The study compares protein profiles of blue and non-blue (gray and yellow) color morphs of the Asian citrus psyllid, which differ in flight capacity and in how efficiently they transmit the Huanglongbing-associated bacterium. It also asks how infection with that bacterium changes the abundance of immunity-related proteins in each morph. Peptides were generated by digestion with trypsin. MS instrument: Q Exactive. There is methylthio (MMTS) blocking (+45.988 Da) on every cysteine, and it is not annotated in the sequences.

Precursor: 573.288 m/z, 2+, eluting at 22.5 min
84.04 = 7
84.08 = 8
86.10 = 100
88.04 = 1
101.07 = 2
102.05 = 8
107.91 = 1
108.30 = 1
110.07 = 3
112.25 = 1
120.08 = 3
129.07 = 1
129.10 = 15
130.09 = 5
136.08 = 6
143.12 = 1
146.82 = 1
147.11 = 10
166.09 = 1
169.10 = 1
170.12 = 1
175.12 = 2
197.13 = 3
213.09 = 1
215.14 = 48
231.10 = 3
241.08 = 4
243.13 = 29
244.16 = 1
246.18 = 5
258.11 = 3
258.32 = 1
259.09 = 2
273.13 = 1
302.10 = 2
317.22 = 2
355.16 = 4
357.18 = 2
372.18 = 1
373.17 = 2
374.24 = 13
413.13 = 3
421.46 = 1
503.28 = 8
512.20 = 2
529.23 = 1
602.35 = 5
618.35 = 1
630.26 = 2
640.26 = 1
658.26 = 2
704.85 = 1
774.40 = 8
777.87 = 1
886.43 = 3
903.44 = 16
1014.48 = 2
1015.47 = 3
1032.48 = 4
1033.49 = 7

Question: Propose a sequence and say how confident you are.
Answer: IEEGDVEGAVK
Assignment confidence: 99%
Could also be: none

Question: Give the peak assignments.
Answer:
y1	147.11
y2	246.18
y3	317.22
y4	374.24
y5	503.28
y6	602.35
y8	774.40
y9	903.44
y10	1032.48
b2	243.13
b3	372.18
y1-H2O	129.10
y1-NH3	130.09
y10-H2O	1014.48
a2	215.14
internal GA-CO	101.07
internal GA	129.07
internal EE-CO	231.10
internal EE-H2O	241.08
internal EGA	258.11
internal EE	259.09
internal EGD	302.10
internal VEGA	357.18
imm E-H2O	84.04
imm K-NH3	84.08
imm L/I	86.10
imm D	88.04
imm E	102.05

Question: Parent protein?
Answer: Neurofilament heavy polypeptide (LOC103516499, A0A3Q0J881), residues 32 to 42.

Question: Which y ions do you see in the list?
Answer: y1, y2, y3, y4, y5, y6, y8, y9 and y10.

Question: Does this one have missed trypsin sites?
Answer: The peptide contains none.